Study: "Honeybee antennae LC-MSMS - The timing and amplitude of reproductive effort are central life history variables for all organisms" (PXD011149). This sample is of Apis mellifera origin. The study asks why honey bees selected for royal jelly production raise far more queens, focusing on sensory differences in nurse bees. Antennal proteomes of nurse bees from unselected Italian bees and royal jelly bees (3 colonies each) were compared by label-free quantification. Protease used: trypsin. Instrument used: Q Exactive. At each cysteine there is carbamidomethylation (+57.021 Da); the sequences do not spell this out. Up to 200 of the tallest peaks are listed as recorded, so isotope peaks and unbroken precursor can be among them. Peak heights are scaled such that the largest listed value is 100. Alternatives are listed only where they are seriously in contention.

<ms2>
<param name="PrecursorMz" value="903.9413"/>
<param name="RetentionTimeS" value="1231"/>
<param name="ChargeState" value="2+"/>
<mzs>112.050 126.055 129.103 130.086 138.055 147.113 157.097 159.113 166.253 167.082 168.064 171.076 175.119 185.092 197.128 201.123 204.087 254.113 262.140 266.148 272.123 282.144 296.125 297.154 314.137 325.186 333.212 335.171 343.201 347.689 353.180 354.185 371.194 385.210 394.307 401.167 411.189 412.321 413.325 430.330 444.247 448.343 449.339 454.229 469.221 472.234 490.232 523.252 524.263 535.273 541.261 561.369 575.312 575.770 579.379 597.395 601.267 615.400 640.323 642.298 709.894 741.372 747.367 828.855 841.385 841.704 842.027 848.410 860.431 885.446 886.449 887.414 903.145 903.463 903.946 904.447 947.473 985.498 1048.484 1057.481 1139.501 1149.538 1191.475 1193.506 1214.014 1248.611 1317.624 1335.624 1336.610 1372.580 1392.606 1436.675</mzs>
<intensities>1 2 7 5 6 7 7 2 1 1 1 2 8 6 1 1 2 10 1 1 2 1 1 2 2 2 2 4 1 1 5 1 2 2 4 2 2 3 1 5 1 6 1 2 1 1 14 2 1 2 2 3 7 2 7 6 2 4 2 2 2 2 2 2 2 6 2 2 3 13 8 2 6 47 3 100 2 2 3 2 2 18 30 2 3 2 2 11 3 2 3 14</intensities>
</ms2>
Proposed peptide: SPSVTSVTAETKEPMDK (confidence 99%)
Modifications: none
Molecular formula: C75H127N19O30S
Calculated monoisotopic mass: 1805.8717 Da
Precursor error: -2.0 ppm
Matched intensity: 28%
From protein: Microtubule-associated protein futsch (LOC725131, A0A7M7SP15)
Observed mass: 1805.868 Da
Marked peaks:
129.103	y1-H2O
130.086	y1-NH3
147.113	y1
157.097	a2
167.082	b2-H2O
185.092	b2
201.123	VT internal
254.113	b3-H2O
262.140	y2
272.123	b3
353.180	b4-H2O
354.185	b4-H2O iso1
371.194	b4
454.229	b5-H2O
472.234	b5
490.232	y4
541.261	b6-H2O
601.267	y5-H2O
640.323	b7-H2O
741.372	b8-H2O
747.367	y6
848.410	y7
860.431	y16(2+)
1048.484	y9
1149.538	y10
1248.611	y11
1317.624	y12-H2O
1335.624	y12
1436.675	y13